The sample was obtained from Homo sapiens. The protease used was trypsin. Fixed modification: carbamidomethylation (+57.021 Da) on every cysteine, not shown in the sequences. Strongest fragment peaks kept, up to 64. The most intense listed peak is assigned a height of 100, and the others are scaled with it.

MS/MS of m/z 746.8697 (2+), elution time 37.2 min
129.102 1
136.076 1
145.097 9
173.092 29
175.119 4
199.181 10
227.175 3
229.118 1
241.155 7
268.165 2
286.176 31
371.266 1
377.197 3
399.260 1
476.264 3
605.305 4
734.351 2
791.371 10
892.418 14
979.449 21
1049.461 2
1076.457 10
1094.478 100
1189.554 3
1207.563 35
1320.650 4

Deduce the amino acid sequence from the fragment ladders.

Converting the precursor at m/z 746.8697 (2+) to neutral mass gives 1491.725 Da.

In the y series, reading runs from the C-terminus and begins at water plus a proton (19.018):
y1 175.119: +156.101 = R
y3 377.197: +202.078 = maybe A + M, or D + S, or T + T; order not shown
y4 476.264: +99.067 = V
y5 605.305: +129.041 = E
y6 734.351: +129.046 = E
y7 791.371: +57.020 = G
y8 892.418: +101.047 = T
y9 979.449: +87.031 = S
y10 1094.478: +115.029 = a mass that would fit D
y11 1207.563: +113.085 = L/I
y12 1320.650: +113.087 = L/I
Interval from the last y ion to the full peptide (MH+): 172.08 = maybe A + T; order not shown

b series, read from the N-terminus, starting from a proton (1.007):
b2 173.092: +172.085 = maybe A + T; order not shown
b3 286.176: +113.084 = L/I
b4 399.260: +113.084 = L/I

Sequence with mass gaps: [172.085 Da]LL[115.029 Da]STGEEV[202.078 Da]R. Leu and Ile weigh the same, so both are written L.

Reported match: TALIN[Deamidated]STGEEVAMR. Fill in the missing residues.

Gap 172.085 -> TA (172.085)
Gap 115.029 -> N[Deamidated] (115.027)
Gap 202.078 -> AM (202.078)
The peptide's calculated mass is 1491.724 Da.

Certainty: 0.99
Labelled peaks: a2 at 145.097; b2 at 173.092; y1 at 175.119; internal LI-28 at 199.181; internal LI at 227.175; internal IN[Deamidated] at 229.118; b3-18 at 268.165; b3 at 286.176; a4 at 371.266; y3 at 377.197; b4 at 399.260; y4 at 476.264; y5 at 605.305; y6 at 734.351; y7 at 791.371; y8 at 892.418; y9 at 979.449; y10 at 1094.478; y11-18 at 1189.554; y11 at 1207.563; y12 at 1320.650